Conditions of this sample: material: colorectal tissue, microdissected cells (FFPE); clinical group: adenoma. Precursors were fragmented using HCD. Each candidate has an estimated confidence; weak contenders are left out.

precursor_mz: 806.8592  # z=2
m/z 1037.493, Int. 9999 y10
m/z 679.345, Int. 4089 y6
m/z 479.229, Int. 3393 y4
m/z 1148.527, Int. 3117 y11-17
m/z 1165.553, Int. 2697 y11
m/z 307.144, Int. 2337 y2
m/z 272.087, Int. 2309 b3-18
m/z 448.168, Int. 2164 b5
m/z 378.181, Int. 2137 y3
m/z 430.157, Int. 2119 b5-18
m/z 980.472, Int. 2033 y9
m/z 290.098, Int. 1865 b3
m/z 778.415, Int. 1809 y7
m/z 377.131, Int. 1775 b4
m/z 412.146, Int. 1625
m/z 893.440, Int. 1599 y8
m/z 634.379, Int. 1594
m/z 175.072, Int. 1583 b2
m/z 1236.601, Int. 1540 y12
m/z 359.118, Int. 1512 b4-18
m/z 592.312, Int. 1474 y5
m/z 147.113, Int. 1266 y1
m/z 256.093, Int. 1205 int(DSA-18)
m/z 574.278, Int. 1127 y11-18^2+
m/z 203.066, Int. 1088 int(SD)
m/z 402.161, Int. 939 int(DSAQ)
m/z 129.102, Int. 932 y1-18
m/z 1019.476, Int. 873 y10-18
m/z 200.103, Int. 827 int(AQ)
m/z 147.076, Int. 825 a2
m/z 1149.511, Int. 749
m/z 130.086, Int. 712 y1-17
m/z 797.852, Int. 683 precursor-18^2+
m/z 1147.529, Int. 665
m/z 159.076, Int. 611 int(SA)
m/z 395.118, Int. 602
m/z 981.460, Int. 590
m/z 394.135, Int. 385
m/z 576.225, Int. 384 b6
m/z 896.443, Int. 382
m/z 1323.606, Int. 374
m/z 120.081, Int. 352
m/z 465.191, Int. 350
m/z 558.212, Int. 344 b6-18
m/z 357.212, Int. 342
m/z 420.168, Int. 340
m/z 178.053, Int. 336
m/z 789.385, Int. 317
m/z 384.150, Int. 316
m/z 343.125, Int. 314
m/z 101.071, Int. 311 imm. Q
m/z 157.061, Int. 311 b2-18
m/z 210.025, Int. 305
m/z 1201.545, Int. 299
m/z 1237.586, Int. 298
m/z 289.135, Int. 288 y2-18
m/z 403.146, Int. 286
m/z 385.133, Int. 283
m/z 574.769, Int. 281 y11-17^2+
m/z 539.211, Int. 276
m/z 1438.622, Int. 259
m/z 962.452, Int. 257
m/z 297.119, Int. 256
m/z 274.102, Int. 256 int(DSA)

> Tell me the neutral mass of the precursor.
1611.704 Da. Working: subtract the proton mass 1.00728 from the m/z, then multiply by 2.

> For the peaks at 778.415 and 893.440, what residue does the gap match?
Observed 115.025, residue mass 115.027, matched to aspartate (D).

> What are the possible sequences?
SSDSAQGSDVSLTAC(+57.02)K
Probability: 0.99

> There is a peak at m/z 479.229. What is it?
m/z 479.229, ion y4, the last 4 residues (TACK), charge 1+.

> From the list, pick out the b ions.
b2, b3, b4, b5 and b6.

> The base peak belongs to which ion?
The signal at m/z 1037.493 is annotated y10: the last 10 residues (GSDVSLTACK), charge 1+.